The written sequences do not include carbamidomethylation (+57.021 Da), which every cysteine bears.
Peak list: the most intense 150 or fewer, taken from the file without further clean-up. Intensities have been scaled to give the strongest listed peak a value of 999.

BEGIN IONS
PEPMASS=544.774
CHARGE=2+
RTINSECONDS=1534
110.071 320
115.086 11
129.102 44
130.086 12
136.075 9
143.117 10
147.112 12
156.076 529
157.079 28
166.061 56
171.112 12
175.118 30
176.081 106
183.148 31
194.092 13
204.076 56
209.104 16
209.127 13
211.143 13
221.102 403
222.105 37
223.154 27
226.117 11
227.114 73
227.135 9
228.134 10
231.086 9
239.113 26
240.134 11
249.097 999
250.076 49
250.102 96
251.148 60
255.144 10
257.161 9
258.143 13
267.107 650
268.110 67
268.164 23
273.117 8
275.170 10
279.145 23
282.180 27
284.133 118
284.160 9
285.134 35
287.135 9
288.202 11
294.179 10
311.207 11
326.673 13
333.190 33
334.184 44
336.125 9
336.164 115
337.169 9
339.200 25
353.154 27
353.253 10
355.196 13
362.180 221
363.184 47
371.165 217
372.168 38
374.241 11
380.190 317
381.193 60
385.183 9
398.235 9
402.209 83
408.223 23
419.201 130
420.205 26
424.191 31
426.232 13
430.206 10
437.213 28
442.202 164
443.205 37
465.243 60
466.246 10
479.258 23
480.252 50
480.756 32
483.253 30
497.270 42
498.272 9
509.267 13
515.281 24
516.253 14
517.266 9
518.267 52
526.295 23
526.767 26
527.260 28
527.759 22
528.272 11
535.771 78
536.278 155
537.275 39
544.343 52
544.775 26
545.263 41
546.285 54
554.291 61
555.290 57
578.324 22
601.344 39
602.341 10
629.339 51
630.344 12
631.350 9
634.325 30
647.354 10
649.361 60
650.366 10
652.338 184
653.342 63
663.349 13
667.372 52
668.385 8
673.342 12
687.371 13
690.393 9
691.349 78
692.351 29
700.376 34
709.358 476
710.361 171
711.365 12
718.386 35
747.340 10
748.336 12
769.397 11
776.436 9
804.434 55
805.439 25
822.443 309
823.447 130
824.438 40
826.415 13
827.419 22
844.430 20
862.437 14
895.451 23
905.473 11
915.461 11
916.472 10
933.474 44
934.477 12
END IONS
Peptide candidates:
1) EHLGPLASGAH (99%)
Mods: none
Formula: C47H73N15O15
Calculated mass: 1087.5411 Da
Explained intensity: 72%
Cleavages seen: 9 of 10
Measured neutral mass: 1087.533 Da
Order not fixed by the main ion series: P5-L6
Explained peaks: 110.071 (imm(H)), 143.117 (int. LG-CO), 156.076 (y(1)), 157.079 (y(1) isotope), 171.112 (int. LG), 183.148 (int. PL-CO), 209.104 (y(2)-H2O), 211.143 (int. PL), 223.154 (int. HL-CO), 227.114 (y(2)), 239.113 (a(2)), 249.097 (b(2)-H2O), 250.102 (b(2)-H2O isotope), 251.148 (int. HL), 267.107 (b(2)), 268.110 (b(2) isotope), 268.164 (int. LGP), 282.180 (int. PLA), 284.133 (y(3)), 285.134 (y(3) isotope), 287.135 (int. ASGA), 326.673 (y(7)²⁺), 339.200 (int. GPLA), 353.154 (y(4)-H2O), 362.180 (b(3)-H2O), 363.184 (b(3)-H2O isotope), 371.165 (y(4)), 372.168 (y(4) isotope), 380.190 (b(3)), 381.193 (b(3) isotope), 419.201 (b(4)-H2O), 420.205 (b(4)-H2O isotope), 424.191 (y(5)-H2O), 426.232 (int. PLASG), 437.213 (b(4)), 442.202 (y(5)), 443.205 (y(5) isotope), 480.252 (y(10)²⁺), 480.756 (y(10)²⁺ isotope), 497.270 (int. PLASGA), 498.272 (int. PLASGA isotope), 516.253 (b(5)-H2O), 535.771 (parent-H2O²⁺), 544.775 (parent²⁺), 629.339 (b(6)-H2O), 630.344 (b(6)-H2O isotope), 631.350 (b(6)-H2O 2nd isotope), 634.325 (y(7)-H2O), 647.354 (b(6)), 652.338 (y(7)), 653.342 (y(7) isotope), 690.393 (a(7)), 691.349 (y(8)-H2O), 692.351 (y(8)-H2O isotope), 700.376 (b(7)-H2O), 709.358 (y(8)), 710.361 (y(8) isotope), 711.365 (y(8) 2nd isotope), 718.386 (b(7)), 804.434 (y(9)-H2O), 805.439 (y(9)-H2O isotope), 822.443 (y(9)), 823.447 (y(9) isotope), 844.430 (b(9)-H2O), 862.437 (b(9)), 905.473 (a(10)), 915.461 (b(10)-H2O), 916.472 (b(10)-H2O isotope), 933.474 (b(10)), 934.477 (b(10) isotope)

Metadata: The biological source of the sample is Homo sapiens. Fragmented using HCD.